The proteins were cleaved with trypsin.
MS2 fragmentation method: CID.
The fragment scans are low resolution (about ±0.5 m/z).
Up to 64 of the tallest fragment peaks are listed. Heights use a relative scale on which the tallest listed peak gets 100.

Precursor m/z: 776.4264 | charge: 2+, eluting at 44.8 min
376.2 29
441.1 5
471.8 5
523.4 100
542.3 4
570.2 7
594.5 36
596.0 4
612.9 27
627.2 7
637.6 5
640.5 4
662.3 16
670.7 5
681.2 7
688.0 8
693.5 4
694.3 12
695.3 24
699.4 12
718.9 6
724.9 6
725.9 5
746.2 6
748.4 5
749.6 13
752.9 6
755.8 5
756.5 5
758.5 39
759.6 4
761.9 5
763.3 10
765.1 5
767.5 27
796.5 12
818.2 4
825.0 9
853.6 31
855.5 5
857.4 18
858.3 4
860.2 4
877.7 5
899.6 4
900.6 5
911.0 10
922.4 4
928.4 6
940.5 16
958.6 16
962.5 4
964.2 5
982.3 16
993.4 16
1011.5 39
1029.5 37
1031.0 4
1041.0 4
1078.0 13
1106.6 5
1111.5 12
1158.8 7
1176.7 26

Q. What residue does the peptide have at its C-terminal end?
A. Lysine [K].

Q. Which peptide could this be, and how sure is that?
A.
1. EVVLEEGTTAFK[TMT6plex] (0.99)

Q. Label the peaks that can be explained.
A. 523.4 -> y2, 1011.5 -> b10-H2O, 1029.5 -> b10, 594.5 -> y3, 853.6 -> y6, 376.2 -> y1, 612.9 -> y9++, 767.5 -> parent-H2O++, 1176.7 -> b11, 695.3 -> y4, 857.4 -> b8, 958.6 -> b9, 940.5 -> b9-H2O, 982.3 -> y7, 662.3 -> y10++, 1111.5 -> y8, 699.4 -> b6, 796.5 -> y5, 570.2 -> b5, 441.1 -> b4, 756.5 -> b7, 858.3 -> b8 13C, 542.3 -> a5

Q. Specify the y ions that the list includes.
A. y1, y2, y3, y4, y5, y6, y7, y8, y9 and y10.

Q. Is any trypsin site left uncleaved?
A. No site was missed.

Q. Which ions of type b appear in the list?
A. b4, b5, b6, b7, b8, b9, b10 and b11.